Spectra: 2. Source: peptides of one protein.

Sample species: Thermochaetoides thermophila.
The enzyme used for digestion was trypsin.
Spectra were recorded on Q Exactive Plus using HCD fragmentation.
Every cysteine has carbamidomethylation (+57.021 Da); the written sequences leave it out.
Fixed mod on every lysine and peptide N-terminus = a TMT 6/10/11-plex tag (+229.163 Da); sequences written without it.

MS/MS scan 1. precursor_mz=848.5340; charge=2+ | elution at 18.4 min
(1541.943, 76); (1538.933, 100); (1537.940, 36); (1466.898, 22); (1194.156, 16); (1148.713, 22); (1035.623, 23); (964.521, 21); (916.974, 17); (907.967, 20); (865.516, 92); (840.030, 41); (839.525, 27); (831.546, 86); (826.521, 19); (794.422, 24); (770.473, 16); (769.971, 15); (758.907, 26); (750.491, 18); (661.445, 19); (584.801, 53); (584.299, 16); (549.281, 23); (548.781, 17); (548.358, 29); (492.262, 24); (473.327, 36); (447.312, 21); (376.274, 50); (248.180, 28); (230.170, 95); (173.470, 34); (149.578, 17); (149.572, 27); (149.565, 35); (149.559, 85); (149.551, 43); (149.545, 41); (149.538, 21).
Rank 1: YKN(deam)GILTAK
Confidence in the match: 99%
Labelled peaks:
m/z 230.17: intact tag
m/z 376.27: y1
m/z 447.31: y2
m/z 548.36: y3
m/z 661.45: y4
m/z 750.49: b2
m/z 831.55: y6
m/z 839.53: p-H2O^2
m/z 840.03: p-NH3^2
m/z 865.52: b3
m/z 1035.62: b5
m/z 1148.71: b6

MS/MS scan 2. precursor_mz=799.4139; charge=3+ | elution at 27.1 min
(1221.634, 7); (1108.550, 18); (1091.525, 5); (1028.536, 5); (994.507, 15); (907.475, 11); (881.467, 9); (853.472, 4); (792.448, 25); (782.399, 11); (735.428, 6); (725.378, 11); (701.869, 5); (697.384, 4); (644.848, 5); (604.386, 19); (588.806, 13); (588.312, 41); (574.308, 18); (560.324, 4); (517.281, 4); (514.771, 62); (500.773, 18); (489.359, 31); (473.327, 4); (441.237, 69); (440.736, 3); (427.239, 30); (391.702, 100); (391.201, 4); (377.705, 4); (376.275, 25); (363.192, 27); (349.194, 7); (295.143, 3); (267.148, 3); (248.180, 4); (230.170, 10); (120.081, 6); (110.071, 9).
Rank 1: ETGAHGVFFLNSN(deam)GMDIK
Confidence in the match: 99%
Labelled peaks:
m/z 110.07: H immonium
m/z 120.08: F immonium
m/z 230.17: intact tag
m/z 267.15: int. FF-CO
m/z 295.14: int. FF
m/z 363.19: b5^2
m/z 376.28: y1
m/z 391.70: b6^2
m/z 441.24: b7^2
m/z 489.36: y2
m/z 514.77: b8^2
m/z 517.28: b3
m/z 560.32: a4
m/z 588.31: b4
m/z 604.39: y3
m/z 644.85: b10^2
m/z 697.38: a5
m/z 701.87: b11^2
m/z 725.38: b5
m/z 735.43: y4
m/z 782.40: b6
m/z 792.45: y5
m/z 853.47: a7
m/z 881.47: b7
m/z 907.48: y6
m/z 994.51: y7
m/z 1028.54: b8
m/z 1091.53: y8-NH3
m/z 1108.55: y8
m/z 1221.63: y9

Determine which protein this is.
Probable alpha/beta-glucosidase agdC (CTHT_0050770, G0SD45, Chaetomium thermophilum).

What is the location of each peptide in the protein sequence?
ETGAHGVFFLNSNGMDIK (218-235), YKNGILTAK (867-875).

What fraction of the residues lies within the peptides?
Covered: 27 of 926 residues = 3%.